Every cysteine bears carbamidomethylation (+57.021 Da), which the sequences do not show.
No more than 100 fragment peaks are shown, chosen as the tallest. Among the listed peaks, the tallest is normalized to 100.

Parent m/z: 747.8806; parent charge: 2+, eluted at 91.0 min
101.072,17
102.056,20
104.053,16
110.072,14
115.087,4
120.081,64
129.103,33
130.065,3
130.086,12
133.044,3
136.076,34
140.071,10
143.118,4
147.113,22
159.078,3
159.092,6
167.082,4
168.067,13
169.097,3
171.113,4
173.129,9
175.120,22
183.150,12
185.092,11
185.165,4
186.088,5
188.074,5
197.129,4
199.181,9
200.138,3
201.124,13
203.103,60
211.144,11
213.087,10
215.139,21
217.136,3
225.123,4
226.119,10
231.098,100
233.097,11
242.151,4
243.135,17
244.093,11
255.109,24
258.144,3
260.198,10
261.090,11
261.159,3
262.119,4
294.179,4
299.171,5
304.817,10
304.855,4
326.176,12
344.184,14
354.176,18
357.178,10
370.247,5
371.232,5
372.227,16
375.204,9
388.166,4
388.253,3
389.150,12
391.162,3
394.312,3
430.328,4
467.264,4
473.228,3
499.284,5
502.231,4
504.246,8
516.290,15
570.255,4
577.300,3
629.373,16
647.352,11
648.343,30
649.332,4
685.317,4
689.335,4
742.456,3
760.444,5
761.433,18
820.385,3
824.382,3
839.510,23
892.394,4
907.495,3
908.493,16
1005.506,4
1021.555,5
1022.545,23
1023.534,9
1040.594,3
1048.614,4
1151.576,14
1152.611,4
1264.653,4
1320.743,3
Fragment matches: 101.072: imm Q | 102.056: imm E | 104.053: imm M | 120.081: imm F | 129.103: y1-H2O | 130.086: y1-NH3 | 147.113: y1 | 203.103: a2 | 213.087: b2-H2O | 231.098: b2 | 260.198: y2 | 326.176: b3-H2O | 344.184: b3 | 357.178: internal LEN | 370.247: y3-H2O | 371.232: y3-NH3 | 375.204: internal NFI | 388.253: y3 | 389.150: internal MQ[+0.9840]Q | 391.162: internal ENF | 473.228: b4 | 502.231: internal IMQ[+0.9840]Q | 504.246: internal LENF | 648.343: y5 | 761.433: y6 | 908.493: y7 | 1005.506: y8-NH3 | 1022.545: y8 | 1151.576: y9 | 1264.653: y10
Putative peptide: TELENFIMQ[+0.9840]QIK
P(correct): 95%
Formula: C66H107N15O22S
Theoretical neutral mass: 1493.7436 Da
Mass error: +2.0 ppm
Explained intensity: 51%
Protein: UDP-glucuronosyltransferase 2B7 (UGT2B7, P16662)
Species: Homo sapiens
Residues whose order the peaks leave open: T1-E2, M8-Q9

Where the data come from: Origin (species): Homo sapiens. Sample conditions: material: liver tissue; method: LC-MS/MS, Q Exactive HF. Peptides were produced with trypsin as the protease. Fragmented using HCD.